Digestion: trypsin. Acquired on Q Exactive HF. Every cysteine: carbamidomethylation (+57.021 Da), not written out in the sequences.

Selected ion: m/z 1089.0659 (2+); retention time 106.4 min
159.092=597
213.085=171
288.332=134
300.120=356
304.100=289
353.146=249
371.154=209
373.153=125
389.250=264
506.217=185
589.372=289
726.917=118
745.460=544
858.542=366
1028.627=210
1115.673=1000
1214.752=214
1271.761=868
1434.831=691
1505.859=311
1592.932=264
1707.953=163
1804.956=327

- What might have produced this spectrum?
  EGWPDSAYGVSK[+42.0106]LGVTVLTR
Estimated confidence: 0.99

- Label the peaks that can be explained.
  159.092: immonium W; 213.085: internal-PD; 300.120: internal-PDS; 371.154: internal-PDSA; 373.153: b3; 389.250: y3; 589.372: y5; 745.460: y7; 858.542: y8; 1028.627: y9; 1115.673: y10; 1214.752: y11; 1271.761: y12; 1434.831: y13; 1505.859: y14; 1707.953: y16; 1804.956: y17